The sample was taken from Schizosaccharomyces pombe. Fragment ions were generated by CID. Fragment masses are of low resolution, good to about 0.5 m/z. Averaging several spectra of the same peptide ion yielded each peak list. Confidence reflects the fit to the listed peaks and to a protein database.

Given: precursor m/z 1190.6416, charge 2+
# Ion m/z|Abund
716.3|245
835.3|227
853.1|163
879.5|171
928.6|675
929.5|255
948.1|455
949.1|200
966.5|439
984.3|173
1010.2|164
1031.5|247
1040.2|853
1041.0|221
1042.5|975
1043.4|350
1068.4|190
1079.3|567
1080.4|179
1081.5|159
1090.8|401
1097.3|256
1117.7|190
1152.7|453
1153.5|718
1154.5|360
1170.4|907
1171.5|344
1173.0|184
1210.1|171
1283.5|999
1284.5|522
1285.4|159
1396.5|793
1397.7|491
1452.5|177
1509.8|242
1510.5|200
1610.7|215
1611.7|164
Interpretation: SLTPELETLLIQNPDSFVHVK (confidence 99%)
Modified residues: none; Formula: C108H174N26O34; Backbone bonds with an ion: 11 of 20; Taxon: Schizosaccharomyces pombe
Identified fragments: y6 at 716.3; b8-H2O at 853.1; y8 at 928.6; y8 isotope at 929.5; b9-H2O at 966.5; b9 at 984.3; y18++ at 1040.2; y9 at 1042.5; y9 isotope at 1043.4; y19++ at 1090.8; b10 at 1097.3; b20++ at 1117.7; y10 at 1170.4; y10 isotope at 1171.5; y11 at 1283.5; y11 isotope at 1284.5; y12 at 1396.5; y12 isotope at 1397.7; b13 at 1452.5; y13 at 1509.8; y14 at 1610.7; y14 isotope at 1611.7